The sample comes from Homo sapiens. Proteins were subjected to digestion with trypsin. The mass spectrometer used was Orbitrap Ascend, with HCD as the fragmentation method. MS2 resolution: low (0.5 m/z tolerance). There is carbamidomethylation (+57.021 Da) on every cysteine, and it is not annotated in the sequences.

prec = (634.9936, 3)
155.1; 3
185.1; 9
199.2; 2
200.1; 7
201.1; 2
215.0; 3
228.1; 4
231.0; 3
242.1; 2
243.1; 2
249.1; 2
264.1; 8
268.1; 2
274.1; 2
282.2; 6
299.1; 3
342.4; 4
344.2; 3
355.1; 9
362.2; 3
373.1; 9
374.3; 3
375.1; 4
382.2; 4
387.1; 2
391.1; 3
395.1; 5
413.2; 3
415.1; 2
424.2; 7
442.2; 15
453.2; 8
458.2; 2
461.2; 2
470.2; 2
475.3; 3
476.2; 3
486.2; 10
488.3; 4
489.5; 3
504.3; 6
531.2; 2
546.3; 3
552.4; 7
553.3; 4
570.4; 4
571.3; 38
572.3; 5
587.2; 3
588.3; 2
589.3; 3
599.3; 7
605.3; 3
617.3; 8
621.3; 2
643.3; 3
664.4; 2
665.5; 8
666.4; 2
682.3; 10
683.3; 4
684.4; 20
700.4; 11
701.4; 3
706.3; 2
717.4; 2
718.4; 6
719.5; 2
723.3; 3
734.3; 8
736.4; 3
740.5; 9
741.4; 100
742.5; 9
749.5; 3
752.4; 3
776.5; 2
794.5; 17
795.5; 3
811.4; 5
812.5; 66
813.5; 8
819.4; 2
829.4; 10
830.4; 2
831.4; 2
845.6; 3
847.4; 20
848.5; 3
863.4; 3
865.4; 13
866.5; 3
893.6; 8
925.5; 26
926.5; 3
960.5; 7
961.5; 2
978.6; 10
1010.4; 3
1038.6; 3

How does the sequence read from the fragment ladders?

The neutral mass calculated from the precursor m/z 634.9936 and charge 3+ is 1901.959 Da.

The y ions, taken from the C-terminus, build up from water plus a proton (19.018):
y? 185.1: +166.1 = a stretch of undetermined residues
y? 282.2: +97.1 = P
y? 442.2: +160.0 = C(+57.02)
y? 571.3: +129.1 = E
y? 684.4: +113.1 = L/I
y? 741.4: +57.0 = G
y? 812.5: +71.1 = A
y? 925.5: +113.0 = L/I
y? 1038.6: +113.1 = L/I
Beyond the last y ion, up to the whole peptide (MH+): 864.4 = a stretch of undetermined residues

b-ion series, N-terminus onward, starting at 1.007 (a proton):
b2 231.0: +230.0 = a gap consistent with D + D, or E + T, or M + V
b3 391.1: +160.1 = C(+57.02)
b4 504.3: +113.2 = L/I
b5 617.3: +113.0 = L/I
b6 718.4: +101.1 = T
b7 865.4: +147.0 = F
b8 978.6: +113.2 = L/I

Partial sequence: [gap 230.0]CLLTFLLAGLECP[gap 166.1]. L is written for L/I.

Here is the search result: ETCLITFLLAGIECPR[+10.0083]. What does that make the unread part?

230.0 Da is ET, whose residues add up to 230.090.
166.1 Da is R[+10.0083], whose residues add up to 166.109.
The peptide's calculated mass is 1901.962 Da.

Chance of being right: 0.99
Assigned peaks:
y1: 185.1
b2: 231.0
y2-18: 264.1
y2: 282.2
b3-18: 373.1
b3-18 isotope: 374.3
b3: 391.1
y3: 442.2
b4-18: 486.2
b4: 504.3
y4: 571.3
y4 isotope: 572.3
b5-18: 599.3
b5: 617.3
y5: 684.4
y12^2 or b6-18: 700.4
b6: 718.4
b6 isotope: 719.5
y6: 741.4
y6 isotope: 742.5
y7: 812.5
y7 isotope: 813.5
b7-18: 847.4
b7-18 isotope: 848.5
b7: 865.4
b7 isotope: 866.5
y8: 925.5
y8 isotope: 926.5
b8: 978.6
y9: 1038.6